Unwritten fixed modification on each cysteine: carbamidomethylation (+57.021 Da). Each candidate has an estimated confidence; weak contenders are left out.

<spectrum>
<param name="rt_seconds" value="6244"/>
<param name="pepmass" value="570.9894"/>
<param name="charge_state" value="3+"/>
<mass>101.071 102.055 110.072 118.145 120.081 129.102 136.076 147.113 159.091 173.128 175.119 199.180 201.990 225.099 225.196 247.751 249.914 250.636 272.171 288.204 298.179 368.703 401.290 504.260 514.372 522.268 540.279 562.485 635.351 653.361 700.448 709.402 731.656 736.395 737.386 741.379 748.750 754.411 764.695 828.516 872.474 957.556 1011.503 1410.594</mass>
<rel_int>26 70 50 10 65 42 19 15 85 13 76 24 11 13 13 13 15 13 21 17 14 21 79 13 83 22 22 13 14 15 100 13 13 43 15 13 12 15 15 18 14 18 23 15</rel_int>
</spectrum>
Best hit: HSLTTLTEQWIILR
Probability: 99%
Mods: none
Molecular formula: C78H127N21O22
Mass error: -0.0 ppm
Share of listed intensity explained: 66%
Backbone bonds with an ion: 10 of 13
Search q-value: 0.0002
Protein match: Midasin (Mdn1, A2ANY6)
Order not shown by the fragments: H1-S2, L3-T5
Peak annotations: 101.07 -> imm. Q, 102.06 -> imm. E, 110.07 -> imm. H, 159.09 -> imm. W, 175.12 -> y(1), 225.10 -> b(2), 288.20 -> y(2), 368.70 -> b(7)-H2O^2, 401.29 -> y(3), 514.37 -> y(4), 522.27 -> b(5)-H2O, 540.28 -> b(5), 635.35 -> b(6)-H2O, 653.36 -> b(6), 700.45 -> y(5), 736.40 -> b(7)-H2O, 754.41 -> b(7), 828.52 -> y(6), 957.56 -> y(7), 1011.50 -> b(9)

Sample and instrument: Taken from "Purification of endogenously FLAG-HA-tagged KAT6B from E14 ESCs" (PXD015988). This sample is of Mus musculus origin. Recorded for this sample: strain: E14 embryonic stem cells; material: nuclear extract; genotype: endogenous N-terminal FLAG-HA-tagged Kat6b; treatment: FLAG affinity purification, bait KAT6B; extract: anti-FLAG pull-down eluate, in-gel trypsin digest. The digest was prepared with trypsin. MS/MS on Orbitrap Fusion Lumos, fragmentation by HCD.